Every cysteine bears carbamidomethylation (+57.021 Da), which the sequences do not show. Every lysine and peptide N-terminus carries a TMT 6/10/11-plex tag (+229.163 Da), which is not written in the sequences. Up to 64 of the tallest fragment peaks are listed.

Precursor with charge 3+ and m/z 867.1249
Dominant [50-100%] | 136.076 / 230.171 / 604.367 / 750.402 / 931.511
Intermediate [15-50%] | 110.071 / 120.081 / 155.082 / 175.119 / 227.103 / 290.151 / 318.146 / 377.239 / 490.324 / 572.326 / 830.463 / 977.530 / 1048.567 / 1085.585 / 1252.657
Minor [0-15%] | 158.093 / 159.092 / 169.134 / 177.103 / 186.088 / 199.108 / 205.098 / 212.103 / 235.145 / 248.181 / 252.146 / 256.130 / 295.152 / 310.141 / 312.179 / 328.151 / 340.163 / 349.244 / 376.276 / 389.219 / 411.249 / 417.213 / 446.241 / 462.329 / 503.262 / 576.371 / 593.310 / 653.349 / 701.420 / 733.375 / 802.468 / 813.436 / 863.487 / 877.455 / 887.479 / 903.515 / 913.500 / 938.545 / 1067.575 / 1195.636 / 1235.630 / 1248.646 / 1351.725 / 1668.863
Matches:
  FINPETPGYVGFANLPNQVHR (99%)
Formula: C117[13C]4H180N31[15N]O32
Matched intensity: 89%
Cleavages seen: 18 of 20
Source protein: Septin-2 (SEPTIN2, Q15019)
Location: 9-29
Protein's organism: Homo sapiens
Specificity: one end was not made by the enzyme
Identified fragments: 110.07: immonium H, 120.08: immonium F, 136.08: immonium Y, 155.08: internal PG, 158.09: y1-NH3, 175.12: y1, 177.10: internal GF-CO, 186.09: internal AN, 199.11: internal TP, 205.10: internal GF, 212.10: internal NP, 227.10: internal PE, 230.17: intact tag, 256.13: internal TPG, 295.15: y2-NH3, 310.14: internal PET-H2O, 312.18: y2, 318.15: internal PGY, 328.15: internal PET, 340.16: internal PNQ, 349.24: a1, 377.24: b1, 411.25: y3, 417.21: internal PGYV, 446.24: internal FANL, 462.33: a2, 490.32: b2, 576.37: a3, 604.37: b3, 653.35: y5, 701.42: b4, 733.38: y6-NH3, 750.40: y6, 802.47: a5, 813.44: b5-NH3, 830.46: b5, 863.49: y7, 903.52: a6, 913.50: b6-H2O, 931.51: b6, 977.53: y8, 1048.57: y9, 1067.58: b8-H2O, 1085.59: b8, 1195.64: y10, 1235.63: y11-NH3, 1248.65: b9, 1252.66: y11, 1351.73: y12, 1668.86: y15

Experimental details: The sample under study is from Homo sapiens. Recorded for this sample: strain: iPSC line with NKX2-1 GFP and SFTPC tdTomato reporters; material: iPSC-derived alveolar epithelial type 2 cells; genotype: doxycycline-inducible KRAS G12D in AAVS1; extract: whole proteome; tmt mix: doxycycline vs vehicle. For digestion, trypsin was used. Spectrometer: Q Exactive HF-X. These are deconvoluted peaks, so an ion of higher charge, the precursor included, can appear at its 1+ m/z.